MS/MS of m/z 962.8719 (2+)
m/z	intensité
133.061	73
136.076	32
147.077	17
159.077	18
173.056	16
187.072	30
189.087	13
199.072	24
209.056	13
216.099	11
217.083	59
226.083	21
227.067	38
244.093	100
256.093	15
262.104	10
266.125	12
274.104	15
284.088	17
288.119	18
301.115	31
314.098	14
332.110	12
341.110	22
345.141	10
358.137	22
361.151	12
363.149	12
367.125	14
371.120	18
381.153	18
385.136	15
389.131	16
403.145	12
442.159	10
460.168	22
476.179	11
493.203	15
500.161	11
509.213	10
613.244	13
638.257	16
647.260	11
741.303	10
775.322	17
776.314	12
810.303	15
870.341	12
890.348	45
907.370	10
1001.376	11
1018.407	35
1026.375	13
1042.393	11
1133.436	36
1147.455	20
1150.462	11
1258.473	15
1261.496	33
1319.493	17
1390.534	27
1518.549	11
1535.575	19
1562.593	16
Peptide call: DQGGYTMHQDQEGDTDAG [confident]
PTMs: none | Error: +6.0 ppm | Intensity explained: 67% | Bond coverage: 11 of 17 | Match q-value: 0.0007 | Source protein: Microtubule-associated protein tau (MAPT, P10636) | Protein positions: 25-42 | Taxon: Homo sapiens | Peptide ends: one end was not made by the enzyme | Stretches of unproven order: D1-Q2, Y5-H8, G13-D14, A17-G18
Marked peaks: y2 147.077; y3 262.104; y4 363.149; b2 244.093; b3 301.115; b4 358.137; b8 890.348; b9 1018.407; b10 1133.436; b11 1261.496; b12 1390.534; b14 1562.593; y4-18 345.141; y5-18 460.168; b2-18 226.083; b2-17 227.067; b3-17 284.088; b4-17 341.110; b9-17 1001.376; a2 216.099; EG-28 internal 159.077; GD internal 173.056; EG internal 187.072; DT-28 internal 189.087; DT-18 internal 199.072; DT internal 217.083; GDT-18 internal 256.093; HQ internal 266.125; GDT internal 274.104; TDA internal 288.119; DTD-18 internal 314.098; DTD internal 332.110; HQD internal 381.153; GDTD internal 389.131; EGDT internal 403.145; HQDQ internal 509.213; imm. Y 136.076

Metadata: Derived from Homo sapiens. The protein sample was treated with trypsin for digestion. Acquisition details: instrument Q Exactive, fragmentation HCD.